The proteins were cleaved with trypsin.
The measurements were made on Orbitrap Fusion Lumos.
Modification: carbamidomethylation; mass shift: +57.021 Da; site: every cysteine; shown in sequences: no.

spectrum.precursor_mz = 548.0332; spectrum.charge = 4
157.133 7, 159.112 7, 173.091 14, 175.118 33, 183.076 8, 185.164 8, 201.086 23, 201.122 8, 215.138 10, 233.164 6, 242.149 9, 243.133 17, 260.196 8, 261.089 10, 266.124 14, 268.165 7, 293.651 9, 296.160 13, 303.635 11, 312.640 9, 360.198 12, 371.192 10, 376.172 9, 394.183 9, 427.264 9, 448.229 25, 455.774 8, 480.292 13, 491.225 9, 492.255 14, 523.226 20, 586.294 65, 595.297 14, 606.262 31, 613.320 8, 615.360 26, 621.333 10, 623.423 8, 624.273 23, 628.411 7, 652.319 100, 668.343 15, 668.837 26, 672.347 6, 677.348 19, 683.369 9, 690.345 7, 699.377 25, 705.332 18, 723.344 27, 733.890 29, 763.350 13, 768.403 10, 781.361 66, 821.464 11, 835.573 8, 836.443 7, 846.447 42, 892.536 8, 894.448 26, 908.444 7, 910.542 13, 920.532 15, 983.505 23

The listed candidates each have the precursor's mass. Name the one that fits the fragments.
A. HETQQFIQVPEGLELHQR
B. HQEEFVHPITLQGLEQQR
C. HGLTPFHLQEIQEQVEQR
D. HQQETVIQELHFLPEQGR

D, peptide HQQETVIQELHFLPEQGR.

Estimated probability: 0.99
Assignments: 175.118 y_1; 360.198 y_3; 586.294 y_5; 293.651 y_5++; 699.377 y_6; 846.447 y_7; 983.505 y_8; 492.255 y_8++; 613.320 y_10++; 677.348 y_11++; 733.890 y_12++; 266.124 b_2; 394.183 b_3; 523.226 b_4; 624.273 b_5; 312.640 b_5++; 723.344 b_6; 668.343 y_11-H2O++; 668.837 y_11-NH3++; 376.172 b_3-H2O; 606.262 b_5-H2O; 303.635 b_5-H2O++; 705.332 b_6-H2O; 595.297 b_10-NH3++; 201.122 internal TV; 215.138 internal EL-CO; 242.149 internal IQ; 243.133 internal EL; 371.192 internal IQE